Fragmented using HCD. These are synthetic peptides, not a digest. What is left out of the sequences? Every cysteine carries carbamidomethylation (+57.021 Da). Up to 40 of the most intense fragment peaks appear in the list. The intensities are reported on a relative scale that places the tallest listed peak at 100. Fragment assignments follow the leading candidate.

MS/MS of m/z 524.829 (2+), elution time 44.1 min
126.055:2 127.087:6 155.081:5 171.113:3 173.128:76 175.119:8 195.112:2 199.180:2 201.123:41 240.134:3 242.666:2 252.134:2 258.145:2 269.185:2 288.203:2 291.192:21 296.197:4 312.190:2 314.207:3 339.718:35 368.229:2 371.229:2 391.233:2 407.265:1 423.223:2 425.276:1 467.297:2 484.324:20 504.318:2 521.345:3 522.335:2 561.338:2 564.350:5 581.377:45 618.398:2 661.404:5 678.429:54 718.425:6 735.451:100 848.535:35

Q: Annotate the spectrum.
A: y1 +R (175.119) | y2 +L (288.203) | y4 +PV (484.324) | y5 +P (581.377) | y5²⁺ (291.192) | y6 +P (678.429) | y6²⁺ (339.718) | y7 +G (735.451) | y7²⁺ (368.229) | y8 +L (848.535) | b2 +SL (201.123) | b3 +L (314.207) | b4 +G (371.229) | y4-NH3 (467.297) | y5-NH3 (564.350) | y6-NH3 (661.404) | y7-NH3 (718.425) | b3-H2O (296.197) | a2 (173.128) | int GP-CO (127.087) | int GP (155.081) | int LG (171.113) | int PP (195.112) | int GPP (252.134) | int PPPV (391.233) | int PPVL (407.265) | int PPPVL (504.318)

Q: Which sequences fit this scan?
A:
* SLLGPPPVLR | 99%

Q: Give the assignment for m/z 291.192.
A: The ion y5²⁺ gives the peak at m/z 291.192; it corresponds to the last 5 residues (PPVLR), charge 2+.